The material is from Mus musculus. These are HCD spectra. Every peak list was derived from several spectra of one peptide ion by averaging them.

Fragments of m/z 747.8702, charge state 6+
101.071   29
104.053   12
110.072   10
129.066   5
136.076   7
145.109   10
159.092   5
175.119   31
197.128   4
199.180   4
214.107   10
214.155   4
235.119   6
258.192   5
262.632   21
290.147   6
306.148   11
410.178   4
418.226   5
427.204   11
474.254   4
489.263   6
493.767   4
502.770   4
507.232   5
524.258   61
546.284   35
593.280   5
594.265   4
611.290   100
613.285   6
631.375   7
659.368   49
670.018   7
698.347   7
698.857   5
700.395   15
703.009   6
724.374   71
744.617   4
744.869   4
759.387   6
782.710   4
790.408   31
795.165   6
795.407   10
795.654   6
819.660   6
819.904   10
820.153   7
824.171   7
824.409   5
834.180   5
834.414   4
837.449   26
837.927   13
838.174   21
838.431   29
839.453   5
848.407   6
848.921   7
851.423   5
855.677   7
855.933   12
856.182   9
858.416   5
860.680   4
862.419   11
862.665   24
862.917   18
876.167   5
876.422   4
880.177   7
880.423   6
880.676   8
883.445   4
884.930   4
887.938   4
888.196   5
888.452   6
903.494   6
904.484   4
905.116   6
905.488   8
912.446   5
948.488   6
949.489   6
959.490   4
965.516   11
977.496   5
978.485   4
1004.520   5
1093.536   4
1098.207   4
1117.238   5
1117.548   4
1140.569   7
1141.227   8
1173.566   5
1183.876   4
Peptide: (+144.10)-LC(+57.02)AGIMITAS(+79.97)HNPK(+144.10)QDNGYK(+144.10)VYWDNGAQIISPHDR
Probability: 0.65
Alternatives: (+144.10)-LC(+57.02)AGIMIT(+79.97)ASHNPK(+144.10)QDNGYK(+144.10)VYWDNGAQIISPHDR, 0.30
Too few site-determining ions to place the modification firmly.
Protein match: Phosphopentomutase (Pgm2, Q7TSV4)
Location: 164-198
Taxon: Mus musculus
Interpreted peaks (best match):
101.07 → Q immonium
104.05 → M immonium
110.07 → H immonium
129.07 → int. AG
136.08 → Y immonium
145.11 → cleaved tag
159.09 → W immonium
175.12 → y1+
214.11 → y3++
235.12 → int. PH
258.19 → b1+
262.63 → y4++
290.15 → y2+
306.15 → y5++
410.18 → y3-NH3+
418.23 → b2+
427.20 → y3+
474.25 → y8-H2O++
489.26 → b3+
507.23 → y4-NH3+
524.26 → y4+
546.28 → b4+
593.28 → y5-H2O+
594.27 → y5-NH3+
611.29 → y5+
631.38 → a5+
659.37 → b5+
698.35 → b12-H3PO4++
698.86 → b12-H3PO4++ M+1
724.37 → y6+
744.87 → prec-H2O^6
790.41 → b6+
903.49 → b7+
904.48 → b7+ M+1
948.49 → y8-NH3+
949.49 → y8-NH3+ M+1
965.52 → y8+